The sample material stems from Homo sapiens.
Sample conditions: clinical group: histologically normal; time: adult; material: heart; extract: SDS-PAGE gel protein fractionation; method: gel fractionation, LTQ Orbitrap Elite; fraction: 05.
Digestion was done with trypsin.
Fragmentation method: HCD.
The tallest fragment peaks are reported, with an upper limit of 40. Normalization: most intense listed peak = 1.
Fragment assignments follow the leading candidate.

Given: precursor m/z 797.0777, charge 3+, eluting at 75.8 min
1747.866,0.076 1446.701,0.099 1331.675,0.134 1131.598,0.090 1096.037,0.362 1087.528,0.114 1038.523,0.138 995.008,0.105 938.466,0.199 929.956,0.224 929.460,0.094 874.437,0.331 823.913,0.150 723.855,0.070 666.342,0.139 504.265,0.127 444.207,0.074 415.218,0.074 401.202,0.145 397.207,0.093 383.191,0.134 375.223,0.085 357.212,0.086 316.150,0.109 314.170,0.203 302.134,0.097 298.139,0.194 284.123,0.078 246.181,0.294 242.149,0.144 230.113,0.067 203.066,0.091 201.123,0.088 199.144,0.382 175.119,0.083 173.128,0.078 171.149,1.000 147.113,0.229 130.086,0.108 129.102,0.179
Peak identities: 171.149 a2, 175.119 y1, 199.144 b2, 314.170 b3, 383.191 b4-H2O, 401.202 b4, 666.342 y11 2+, 723.855 y12 2+, 823.913 y14 2+, 874.437 y15 2+, 929.460 y16-H2O 2+, 929.956 y16-NH3 2+, 938.466 y16 2+, 995.008 y17 2+, 1038.523 y18 2+, 1087.528 y19-NH3 2+, 1096.037 y19 2+, 1131.598 y9, 1331.675 y11, 1446.701 y12, 1747.866 y15
Match: VVDSLQTSLDAETRSRN(deam)EVLR - very likely
Mods: deamidation on N17; Mass error: -5.5 ppm; Intensity explained: 65%; Cleavages seen: 10 of 20; Organism: Homo sapiens; Neutral mass: 2388.211 Da